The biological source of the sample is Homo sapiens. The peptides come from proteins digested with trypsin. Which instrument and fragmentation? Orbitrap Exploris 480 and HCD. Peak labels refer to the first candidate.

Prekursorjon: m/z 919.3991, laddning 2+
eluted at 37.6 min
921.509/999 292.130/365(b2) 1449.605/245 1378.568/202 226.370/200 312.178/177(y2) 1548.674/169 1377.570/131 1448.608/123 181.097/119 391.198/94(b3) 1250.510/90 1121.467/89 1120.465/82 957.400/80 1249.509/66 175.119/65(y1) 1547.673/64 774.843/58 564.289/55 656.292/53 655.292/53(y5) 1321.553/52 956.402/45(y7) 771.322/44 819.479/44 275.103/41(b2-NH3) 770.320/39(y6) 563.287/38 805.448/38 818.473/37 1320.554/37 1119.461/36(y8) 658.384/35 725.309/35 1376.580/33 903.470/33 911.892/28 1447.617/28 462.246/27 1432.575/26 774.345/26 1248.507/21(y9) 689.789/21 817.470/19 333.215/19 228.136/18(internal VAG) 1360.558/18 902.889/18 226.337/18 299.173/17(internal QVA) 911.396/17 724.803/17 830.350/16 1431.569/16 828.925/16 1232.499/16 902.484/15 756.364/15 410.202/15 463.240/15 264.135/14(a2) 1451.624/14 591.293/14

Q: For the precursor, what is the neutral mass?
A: Evaluating 2 × (m/z − 1.00728) gives 1836.784 Da.

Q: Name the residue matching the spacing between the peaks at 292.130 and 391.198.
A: gap=99.068; residue=valine (V); residue mass=99.068

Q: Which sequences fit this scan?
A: YQVAGAEYWDNNDHR
Probability: 99%